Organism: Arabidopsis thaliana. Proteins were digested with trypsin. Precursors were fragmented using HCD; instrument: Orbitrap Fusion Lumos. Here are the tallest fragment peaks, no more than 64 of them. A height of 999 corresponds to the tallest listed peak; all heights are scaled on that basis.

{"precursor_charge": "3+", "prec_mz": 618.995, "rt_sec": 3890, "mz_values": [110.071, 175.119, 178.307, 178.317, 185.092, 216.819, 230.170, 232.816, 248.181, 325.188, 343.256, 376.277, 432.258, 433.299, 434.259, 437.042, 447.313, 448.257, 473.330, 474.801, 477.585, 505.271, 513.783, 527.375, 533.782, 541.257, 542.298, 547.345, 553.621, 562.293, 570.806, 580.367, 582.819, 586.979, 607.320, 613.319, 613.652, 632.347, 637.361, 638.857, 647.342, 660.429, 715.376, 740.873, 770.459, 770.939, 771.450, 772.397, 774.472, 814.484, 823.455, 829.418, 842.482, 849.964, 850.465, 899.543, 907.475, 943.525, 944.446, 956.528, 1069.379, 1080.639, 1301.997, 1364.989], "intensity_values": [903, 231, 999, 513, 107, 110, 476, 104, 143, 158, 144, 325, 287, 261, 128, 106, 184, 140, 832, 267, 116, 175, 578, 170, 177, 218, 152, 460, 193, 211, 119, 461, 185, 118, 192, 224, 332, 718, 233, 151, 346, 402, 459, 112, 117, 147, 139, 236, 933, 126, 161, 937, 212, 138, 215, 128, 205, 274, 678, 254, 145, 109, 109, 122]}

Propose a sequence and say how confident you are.
(tmt)-FGILNHDGGPGEGLSR
How sure: secure
Next best: none

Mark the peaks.
110.071,imm(H)
175.119,y1
230.170,whole tag
432.258,y4
434.259,b2
505.271,b7-NH3²⁺
513.783,b7²⁺
533.782,b8-NH3²⁺
541.257,y11²⁺
542.298,b8²⁺
547.345,b3
562.293,b9-NH3²⁺
570.806,b9²⁺
613.319,p-NH3³⁺
613.652,p-NH3³⁺ isotope
660.429,b4
715.376,y7
740.873,b13²⁺
772.397,y8
774.472,b5
829.418,y9
944.446,y10
Looks chimeric with: (tmt)-TATEPLNPSELPK(tmt)/3 at m/z 619.03, with y1 376.277, y2 473.330, b4 632.347, b6 842.482, y6 899.543, b7 956.528